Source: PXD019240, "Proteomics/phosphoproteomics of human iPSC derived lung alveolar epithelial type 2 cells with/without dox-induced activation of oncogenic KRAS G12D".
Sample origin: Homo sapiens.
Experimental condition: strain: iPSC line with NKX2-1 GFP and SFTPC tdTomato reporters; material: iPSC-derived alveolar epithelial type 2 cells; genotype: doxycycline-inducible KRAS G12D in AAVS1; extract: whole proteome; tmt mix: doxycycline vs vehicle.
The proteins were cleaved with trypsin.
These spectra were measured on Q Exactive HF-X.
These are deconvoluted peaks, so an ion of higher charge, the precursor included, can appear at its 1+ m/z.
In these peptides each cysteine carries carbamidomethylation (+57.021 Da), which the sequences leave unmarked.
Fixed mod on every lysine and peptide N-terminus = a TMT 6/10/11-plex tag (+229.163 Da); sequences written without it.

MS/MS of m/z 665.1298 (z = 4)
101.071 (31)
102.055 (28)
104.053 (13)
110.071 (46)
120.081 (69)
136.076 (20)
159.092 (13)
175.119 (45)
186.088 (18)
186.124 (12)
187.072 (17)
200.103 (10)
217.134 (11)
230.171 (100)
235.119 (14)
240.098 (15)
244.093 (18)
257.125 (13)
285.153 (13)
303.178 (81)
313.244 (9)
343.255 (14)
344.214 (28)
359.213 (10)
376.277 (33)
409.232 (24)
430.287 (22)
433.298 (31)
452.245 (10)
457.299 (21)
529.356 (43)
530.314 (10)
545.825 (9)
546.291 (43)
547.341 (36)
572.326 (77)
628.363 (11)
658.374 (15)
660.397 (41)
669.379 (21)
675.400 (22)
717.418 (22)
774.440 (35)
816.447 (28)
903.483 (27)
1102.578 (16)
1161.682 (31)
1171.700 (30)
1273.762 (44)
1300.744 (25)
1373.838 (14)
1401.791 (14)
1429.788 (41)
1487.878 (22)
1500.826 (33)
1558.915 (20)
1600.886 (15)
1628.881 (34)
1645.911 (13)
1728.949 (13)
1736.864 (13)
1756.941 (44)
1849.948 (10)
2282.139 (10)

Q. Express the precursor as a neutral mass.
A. In daltons, 2656.490, from (m/z − 1.00728) × 4.

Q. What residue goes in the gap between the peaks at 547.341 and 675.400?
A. For a gap of 128.059, the match is glutamine (Q), with residue mass 128.059.

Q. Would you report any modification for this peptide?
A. No, none to report.

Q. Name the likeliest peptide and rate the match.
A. NLGNWKEEAQQLLQNGK
ID confidence: confident

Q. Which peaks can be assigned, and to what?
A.
- 101.071: immonium Q
- 102.055: immonium E
- 159.092: immonium W
- 230.171: cleaved tag
- 344.214: b(1)
- 376.277: y(1)
- 433.298: y(2)
- 457.299: b(2)
- 530.314: y(3)-NH3
- 547.341: y(3)
- 628.363: b(4)
- 658.374: y(4)-NH3
- 675.400: y(4)
- 1171.700: b(6)
- 1300.744: b(7)
- 1401.791: a(8)
- 1429.788: b(8)
- 1500.826: b(9)
- 1600.886: a(10)
- 1628.881: b(10)
- 1728.949: a(11)
- 1756.941: b(11)

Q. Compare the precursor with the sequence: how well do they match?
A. The calculated m/z is 665.1299, so the error is -0.2 ppm.

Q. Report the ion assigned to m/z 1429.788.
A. m/z 1429.788 = b(8); the first 8 residues (NLGNWKEE), charge 1+.

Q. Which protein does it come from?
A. Laminin subunit gamma-2 (LAMC2, Q13753), residues 898 to 914.